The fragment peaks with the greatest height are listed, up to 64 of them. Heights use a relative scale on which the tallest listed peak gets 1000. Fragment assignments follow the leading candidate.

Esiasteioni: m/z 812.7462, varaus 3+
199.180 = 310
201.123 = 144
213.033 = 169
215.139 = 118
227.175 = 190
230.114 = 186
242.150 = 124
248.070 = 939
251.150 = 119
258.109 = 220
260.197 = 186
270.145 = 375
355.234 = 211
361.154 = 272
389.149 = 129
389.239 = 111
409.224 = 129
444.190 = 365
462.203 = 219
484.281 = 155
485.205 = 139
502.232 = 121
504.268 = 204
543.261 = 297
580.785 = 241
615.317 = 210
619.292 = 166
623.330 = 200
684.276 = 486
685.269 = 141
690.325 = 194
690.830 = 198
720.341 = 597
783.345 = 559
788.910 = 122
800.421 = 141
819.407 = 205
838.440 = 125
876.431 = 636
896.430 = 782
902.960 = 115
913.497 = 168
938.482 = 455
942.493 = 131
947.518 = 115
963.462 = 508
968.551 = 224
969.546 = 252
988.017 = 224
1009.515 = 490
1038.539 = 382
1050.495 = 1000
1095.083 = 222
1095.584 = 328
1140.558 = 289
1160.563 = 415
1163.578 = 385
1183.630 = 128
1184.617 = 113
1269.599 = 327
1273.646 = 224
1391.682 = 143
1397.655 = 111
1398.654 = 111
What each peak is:
- 260.20: y2 +IK
- 389.24: y3 +E
- 504.27: y4 +D
- 619.29: y5 +D
- 720.34: y6 +T
- 819.41: y7 +V
- 876.43: y8 +G
- 963.46: y9 +S
- 1050.50: y10 +S
- 1163.58: y11 +L
- 1391.68: y13 +DI
- 788.91: y15^2+ +GK
- 838.44: y16^2+ +V
- 902.96: y17^2+ +E
- 938.48: y18^2+ +A
- 988.02: y19^2+ +V
- 1038.54: y20^2+ +T
- 1095.08: y21^2+ +L
- 248.07: b2 +SC(cam)
- 361.15: b3 +L
- 462.20: b4 +T
- 1160.56: b11
- 580.79: b11^2+
- 1273.65: b12 +I
- 444.19: b4-18
- 543.26: b5-18
- 199.18: internal-IL-28
- 201.12: internal-TV
- 215.14: internal-LT
- 227.18: internal-IL
- 1095.58: y21^2+ 13C
Top candidate: SC(cam)LTVAEVGKDILSSGVTDDEIK (confidence 50%); alternatively SC(cam)LTVAEVGKDILSSGVTDDELK (confidence 50%)
Neutral mass: 2435.217 Da

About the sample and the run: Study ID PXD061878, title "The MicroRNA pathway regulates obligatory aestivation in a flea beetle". Sample origin: Psylliodes chrysocephalus. Conditions of this sample: material: whole body, adult females (pool of 4). Protein digestion was performed with trypsin. Instrument = Q Exactive; fragmentation = HCD.